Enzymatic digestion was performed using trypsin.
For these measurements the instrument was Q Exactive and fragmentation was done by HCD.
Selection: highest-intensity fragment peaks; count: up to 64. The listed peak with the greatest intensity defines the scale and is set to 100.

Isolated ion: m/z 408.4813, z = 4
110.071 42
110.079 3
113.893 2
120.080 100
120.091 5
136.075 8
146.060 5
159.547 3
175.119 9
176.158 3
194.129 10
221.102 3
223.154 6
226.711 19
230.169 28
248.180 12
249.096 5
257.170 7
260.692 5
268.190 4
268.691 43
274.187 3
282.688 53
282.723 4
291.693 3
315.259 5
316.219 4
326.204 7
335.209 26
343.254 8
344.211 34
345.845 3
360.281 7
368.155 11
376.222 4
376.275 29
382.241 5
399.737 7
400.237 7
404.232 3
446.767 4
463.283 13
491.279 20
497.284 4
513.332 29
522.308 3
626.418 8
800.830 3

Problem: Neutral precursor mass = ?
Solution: The neutral mass is 1629.896 Da, from (m/z − 1.00728) × 4.

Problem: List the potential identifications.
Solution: (tmt)-NFFTEHIHK(tmt)
Conf.: 99%
Alternatives: none close

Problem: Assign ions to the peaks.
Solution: y1 at 376.28, y2 at 513.33, y2^2+ at 257.17, y3 at 626.42, y4^2+ at 382.24, y5^2+ at 446.77, y6^2+ at 497.28, b1 at 344.21, b2 at 491.28, a1 at 316.22, a2 at 463.28, p-NH3^4+ at 404.23, internal TEH at 368.16, imm H at 110.07, imm F at 120.08, whole tag at 230.17

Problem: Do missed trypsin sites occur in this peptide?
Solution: It has none.

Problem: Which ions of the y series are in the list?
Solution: y1, y2, y3, y4, y5 and y6.

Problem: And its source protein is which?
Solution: Acireductone dioxygenase 4 (ARD4, Q8H185), residues 84 to 92 (not unique: other genes encoding it, 3).